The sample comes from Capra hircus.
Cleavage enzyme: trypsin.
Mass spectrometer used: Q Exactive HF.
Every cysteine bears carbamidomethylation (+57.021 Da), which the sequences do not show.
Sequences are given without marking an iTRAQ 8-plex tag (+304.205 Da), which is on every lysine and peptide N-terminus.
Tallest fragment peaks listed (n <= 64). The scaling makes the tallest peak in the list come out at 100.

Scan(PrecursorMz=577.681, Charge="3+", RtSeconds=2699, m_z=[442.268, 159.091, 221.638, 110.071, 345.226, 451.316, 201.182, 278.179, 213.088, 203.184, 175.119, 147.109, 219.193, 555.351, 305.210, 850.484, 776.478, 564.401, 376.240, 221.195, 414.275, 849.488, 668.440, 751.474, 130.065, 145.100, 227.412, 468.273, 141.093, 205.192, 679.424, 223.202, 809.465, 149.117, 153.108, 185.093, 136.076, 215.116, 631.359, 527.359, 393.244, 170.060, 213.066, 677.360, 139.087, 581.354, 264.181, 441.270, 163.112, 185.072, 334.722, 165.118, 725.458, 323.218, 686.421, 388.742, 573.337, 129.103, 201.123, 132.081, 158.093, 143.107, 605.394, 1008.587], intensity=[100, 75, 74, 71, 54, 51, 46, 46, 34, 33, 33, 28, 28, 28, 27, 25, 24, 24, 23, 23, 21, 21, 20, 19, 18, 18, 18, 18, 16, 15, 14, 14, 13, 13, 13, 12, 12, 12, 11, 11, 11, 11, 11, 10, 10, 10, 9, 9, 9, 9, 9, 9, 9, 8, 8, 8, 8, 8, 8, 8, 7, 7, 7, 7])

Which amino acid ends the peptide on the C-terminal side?
Lysine, K.

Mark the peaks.
451.32 y1 +K, 564.40 y2 +I, 679.42 y3 +D, 776.48 y4 +P, 388.74 y4^2+, 442.27 b1 +H, 221.64 b1^2+, 555.35 b2 +L, 278.18 b2^2+, 668.44 b3 +L, 334.72 b3^2+, 751.47 b4-18, 376.24 b4-18^2+, 414.28 a1, 527.36 a2, 110.07 H immonium, 159.09 W immonium, 305.21 whole tag

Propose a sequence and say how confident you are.
HLLTWPDIK, probability 99%

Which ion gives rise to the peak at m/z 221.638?
m/z 221.638 is due to b1^2+, that is, the first residue (H), charge 2+.

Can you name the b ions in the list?
b1, b2 and b3.

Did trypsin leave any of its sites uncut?
Missed sites: 0.

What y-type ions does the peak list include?
y1, y2, y3 and y4.